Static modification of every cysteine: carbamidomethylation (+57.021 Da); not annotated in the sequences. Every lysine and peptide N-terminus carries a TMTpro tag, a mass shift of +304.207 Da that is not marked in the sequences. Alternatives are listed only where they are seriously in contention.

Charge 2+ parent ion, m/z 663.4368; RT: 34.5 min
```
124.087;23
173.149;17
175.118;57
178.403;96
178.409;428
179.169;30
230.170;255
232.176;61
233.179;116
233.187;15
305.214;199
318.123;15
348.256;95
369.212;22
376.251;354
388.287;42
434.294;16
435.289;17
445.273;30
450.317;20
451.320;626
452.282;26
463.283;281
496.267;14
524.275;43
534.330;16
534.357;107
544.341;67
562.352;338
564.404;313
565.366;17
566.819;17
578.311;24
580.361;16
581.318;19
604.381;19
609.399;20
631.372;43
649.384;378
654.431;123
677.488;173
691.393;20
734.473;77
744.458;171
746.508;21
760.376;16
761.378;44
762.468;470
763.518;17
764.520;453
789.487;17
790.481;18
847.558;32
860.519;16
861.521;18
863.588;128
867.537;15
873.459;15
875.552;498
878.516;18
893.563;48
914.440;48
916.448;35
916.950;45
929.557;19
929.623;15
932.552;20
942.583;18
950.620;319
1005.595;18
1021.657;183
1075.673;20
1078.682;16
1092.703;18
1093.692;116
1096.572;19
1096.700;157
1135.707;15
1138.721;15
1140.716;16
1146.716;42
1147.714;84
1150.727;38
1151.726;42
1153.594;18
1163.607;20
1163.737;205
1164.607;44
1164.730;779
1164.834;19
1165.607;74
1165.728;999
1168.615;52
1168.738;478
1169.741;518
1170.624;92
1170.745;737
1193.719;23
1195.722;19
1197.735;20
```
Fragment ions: y1 +K 451.320, y2 +L 564.404, y3 +L 677.488, y4 +S 764.520, y5 +V 863.588, y6 +S 950.620, b1 +A 376.251, b2 +S 463.283, b3 +V 562.352, b4 +S 649.384, b5 +L 762.468, b6 +L 875.552, y1-NH3 434.294, y4-H2O 746.508, b2-H2O 445.273, b3-H2O 544.341, b4-H2O 631.372, b5-H2O 744.458, a1 348.256, a2 435.289, a3 534.357, a5 734.473, a6 847.558, prec-H2O++ 654.431, intact tag 305.214
ID: ASVSLLK - 99%
Formula: C48[13C]14H110N10[15N]4O16 | Monoisotopic mass: 1324.8575 Da | Error: +1.1 ppm | Explained intensity: 44% | Cleavages seen: 6 of 6 | Protein: Protein NYNRIN (NYNRIN, Q9P2P1) | Protein's organism: Homo sapiens | Observed mass: 1324.859 Da | Order taken from the database: none

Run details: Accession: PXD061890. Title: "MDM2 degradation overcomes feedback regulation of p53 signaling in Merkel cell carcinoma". Source organism: Homo sapiens. Enzyme used for proteolysis: trypsin. Fragmentation by HCD; spectra measured on Orbitrap Fusion Lumos.